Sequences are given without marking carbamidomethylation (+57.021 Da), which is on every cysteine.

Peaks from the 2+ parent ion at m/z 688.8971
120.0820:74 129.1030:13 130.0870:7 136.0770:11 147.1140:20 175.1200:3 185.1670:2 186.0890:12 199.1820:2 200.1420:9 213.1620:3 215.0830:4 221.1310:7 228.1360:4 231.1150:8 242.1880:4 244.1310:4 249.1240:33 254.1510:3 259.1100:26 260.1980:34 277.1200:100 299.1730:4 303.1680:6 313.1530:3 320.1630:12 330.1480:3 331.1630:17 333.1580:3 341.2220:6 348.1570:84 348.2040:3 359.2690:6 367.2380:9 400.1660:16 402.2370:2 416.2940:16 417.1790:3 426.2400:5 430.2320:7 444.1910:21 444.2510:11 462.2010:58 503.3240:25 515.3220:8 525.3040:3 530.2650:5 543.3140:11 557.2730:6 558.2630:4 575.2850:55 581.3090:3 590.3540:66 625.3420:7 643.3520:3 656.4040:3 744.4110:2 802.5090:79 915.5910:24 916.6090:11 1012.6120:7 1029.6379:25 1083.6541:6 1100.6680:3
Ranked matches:
1) [Formyl]-TFANLLVSSGVLK	55%
2) [Formyl]-TFANLLVSSGVIK	25%
Leucine and isoleucine cannot be told apart here.
Observed mass: 1375.780 Da
What each peak is (top candidate):
immonium F: 120.0820
y1-H2O: 129.1030
y1-NH3: 130.0870
y1: 147.1140
internal LV-CO: 185.1670
internal AN: 186.0890
internal NL-CO: 200.1420
internal LV: 213.1620
internal NL: 228.1360
y2-H2O: 242.1880
internal SGV: 244.1310
a2: 249.1240
b2-H2O: 259.1100
y2: 260.1980
b2: 277.1200
internal ANL: 299.1730
a3: 320.1630
b3-H2O: 330.1480
internal VSSG: 331.1630
internal FAN: 333.1580
internal NLL: 341.2220
b3: 348.1570
y3: 359.2690
y4: 416.2940
b4-H2O: 444.1910
b4: 462.2010
y5: 503.3240
y10^2+: 515.3220
b5-H2O: 557.2730
b5-NH3: 558.2630
b5: 575.2850
y6: 590.3540
y8: 802.5090
y9: 915.5910
y10-NH3: 1012.6120
y10: 1029.6379
y11-NH3: 1083.6541
y11: 1100.6680

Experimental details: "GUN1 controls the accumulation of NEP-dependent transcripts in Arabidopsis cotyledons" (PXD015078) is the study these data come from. The sample is from Arabidopsis thaliana. Recorded for this sample: strain: Col-0; genotype: wild type; material: seedlings (cotyledons); treatment: lincomycin; time: 6 days after sowing; extract: soluble protein fraction. Proteins were cut into peptides with trypsin. Instrument for these spectra: Q Exactive.